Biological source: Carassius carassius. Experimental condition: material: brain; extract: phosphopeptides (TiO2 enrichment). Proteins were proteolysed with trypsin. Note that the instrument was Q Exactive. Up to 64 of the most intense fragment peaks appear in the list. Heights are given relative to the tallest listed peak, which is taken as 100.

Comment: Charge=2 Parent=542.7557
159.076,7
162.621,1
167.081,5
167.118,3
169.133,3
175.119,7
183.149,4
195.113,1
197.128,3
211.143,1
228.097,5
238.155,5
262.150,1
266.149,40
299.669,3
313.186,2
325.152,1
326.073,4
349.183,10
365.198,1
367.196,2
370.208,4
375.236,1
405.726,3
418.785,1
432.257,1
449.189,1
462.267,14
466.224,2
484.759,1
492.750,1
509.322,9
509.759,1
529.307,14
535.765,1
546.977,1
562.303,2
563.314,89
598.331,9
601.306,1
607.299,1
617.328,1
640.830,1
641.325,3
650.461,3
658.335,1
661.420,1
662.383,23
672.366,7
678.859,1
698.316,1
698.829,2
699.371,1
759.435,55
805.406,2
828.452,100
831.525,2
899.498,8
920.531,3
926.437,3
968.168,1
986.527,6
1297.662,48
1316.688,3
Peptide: SAS[+79.9663]PVTLSSR - 99%
Chemical formula: C41H74N13O19P; Monoisotopic mass: 1083.4962 Da; Precursor mass error: +0.6 ppm; Explained intensity: 61%; Backbone bonds with an ion: 8 of 9; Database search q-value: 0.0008; From protein: TOM1-like protein 2 isoform X1 (tom1l2b, A0A6P6QGQ8); Precursor neutral mass: 1083.497 Da
Peak assignments:
| m/z | ion |
|---|---|
| 828.452 | y8-98 |
| 563.314 | y5 |
| 759.435 | y7 |
| 662.383 | y6 |
| 462.267 | y4 |
| 349.183 | y3 |
| 899.498 | y9-98 |
| 175.119 | y1 |
| 159.076 | b2 |
| 228.097 | b3-98 |
| 326.073 | b3 |
| 926.437 | y8 |
| 169.133 | internal PV-28 |
| 197.128 | internal PV |
| 325.152 | b4-98 |
| 262.150 | y2 |